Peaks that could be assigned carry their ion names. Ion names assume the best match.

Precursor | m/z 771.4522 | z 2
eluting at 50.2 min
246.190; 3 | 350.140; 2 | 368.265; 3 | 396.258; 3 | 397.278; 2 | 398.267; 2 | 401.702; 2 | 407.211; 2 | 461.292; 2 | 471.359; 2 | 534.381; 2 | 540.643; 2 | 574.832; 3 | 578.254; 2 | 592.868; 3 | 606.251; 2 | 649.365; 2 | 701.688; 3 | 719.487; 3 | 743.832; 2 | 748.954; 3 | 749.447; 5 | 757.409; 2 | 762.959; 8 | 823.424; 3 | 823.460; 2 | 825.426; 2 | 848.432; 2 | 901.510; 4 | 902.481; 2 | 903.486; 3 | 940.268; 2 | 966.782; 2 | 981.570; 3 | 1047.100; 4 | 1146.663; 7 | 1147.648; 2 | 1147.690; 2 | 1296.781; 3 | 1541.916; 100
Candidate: no reliable match
Observed mass: 1540.890 Da

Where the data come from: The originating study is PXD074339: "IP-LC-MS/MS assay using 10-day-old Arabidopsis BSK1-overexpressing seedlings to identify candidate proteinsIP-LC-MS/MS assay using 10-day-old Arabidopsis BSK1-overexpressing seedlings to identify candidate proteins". Biological source: Arabidopsis thaliana. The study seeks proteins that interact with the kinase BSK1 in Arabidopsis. Recorded for this sample: material: seedlings; time: 10 days; extract: anti-GFP immunoprecipitation. The peptides come from proteins digested with trypsin. Acquisition: CID on timsTOF Pro.